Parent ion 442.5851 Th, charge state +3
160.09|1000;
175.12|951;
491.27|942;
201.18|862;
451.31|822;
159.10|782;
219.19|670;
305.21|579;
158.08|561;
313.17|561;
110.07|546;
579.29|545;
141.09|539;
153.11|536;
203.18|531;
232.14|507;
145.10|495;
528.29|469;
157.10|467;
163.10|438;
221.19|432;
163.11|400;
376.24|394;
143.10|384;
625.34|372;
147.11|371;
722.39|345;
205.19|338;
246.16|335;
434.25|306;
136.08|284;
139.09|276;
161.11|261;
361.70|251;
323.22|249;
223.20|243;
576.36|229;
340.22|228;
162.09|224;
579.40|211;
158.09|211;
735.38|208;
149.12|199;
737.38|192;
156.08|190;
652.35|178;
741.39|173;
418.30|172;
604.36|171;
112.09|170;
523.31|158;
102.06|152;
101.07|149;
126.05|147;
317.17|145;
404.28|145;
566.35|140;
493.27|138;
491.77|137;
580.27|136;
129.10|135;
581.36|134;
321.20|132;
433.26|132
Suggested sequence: [iTRAQ8plex]-EGIPPPQQR (prob. 98%)
Mods: an iTRAQ 8-plex tag on the N-terminus; Matched intensity: 23%; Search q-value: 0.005; Taxon: Penaeus vannamei; Neutral mass: 1324.733 Da
Peak annotations:
* 175.12 = y_1
* 491.27 = b_2
* 313.17 = y_5²⁺
* 528.29 = y_4
* 625.34 = y_5
* 722.39 = y_6
* 434.25 = b_1
* 361.70 = y_6²⁺
* 576.36 = a_3
* 158.09 = y_1-NH3
* 604.36 = b_3
* 112.09 = imm(R-NH3)
* 102.06 = imm(E)
* 101.07 = imm(Q)

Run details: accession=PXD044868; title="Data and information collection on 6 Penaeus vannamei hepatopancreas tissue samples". In terms of species, the sample is from Penaeus vannamei. Sample details: material: hepatopancreas; treatment: white spot syndrome virus infection; time: 12 h post infection. The enzyme used for digestion was trypsin. The mass spectrometer was Q Exactive HF.